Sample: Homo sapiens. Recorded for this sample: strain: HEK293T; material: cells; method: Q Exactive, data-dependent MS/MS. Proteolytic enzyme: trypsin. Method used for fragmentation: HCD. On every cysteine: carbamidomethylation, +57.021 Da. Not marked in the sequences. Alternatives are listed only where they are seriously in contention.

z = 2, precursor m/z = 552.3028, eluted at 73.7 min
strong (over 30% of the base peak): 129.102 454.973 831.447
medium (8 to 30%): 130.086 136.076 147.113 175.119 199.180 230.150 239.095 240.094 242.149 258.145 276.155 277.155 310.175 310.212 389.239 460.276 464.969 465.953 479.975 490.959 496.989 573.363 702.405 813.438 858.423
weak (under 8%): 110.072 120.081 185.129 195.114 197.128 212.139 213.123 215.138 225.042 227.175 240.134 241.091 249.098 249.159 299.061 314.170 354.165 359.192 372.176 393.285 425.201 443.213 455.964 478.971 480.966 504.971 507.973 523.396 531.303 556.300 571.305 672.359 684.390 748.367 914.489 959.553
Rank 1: (carb)-TKEELALEK - 0.99
PTMs: carbamylation on the N-terminus
Molecular formula: C47H82N12O18
Share of listed intensity explained: 46%
Cleavages seen: 7 of 8
Measured neutral mass: 1102.591 Da
Fragment ions:
y1-H2O: 129.102
y1-NH3: 130.086
y1: 147.113
y2-H2O: 258.145
y2: 276.155
internal ELA: 314.170
internal EEL-H2O: 354.165
internal EEL: 372.176
y3: 389.239
internal EELA: 443.213
y4: 460.276
y5: 573.363
y6-H2O: 684.390
y6: 702.405
y7-H2O: 813.438
y7: 831.447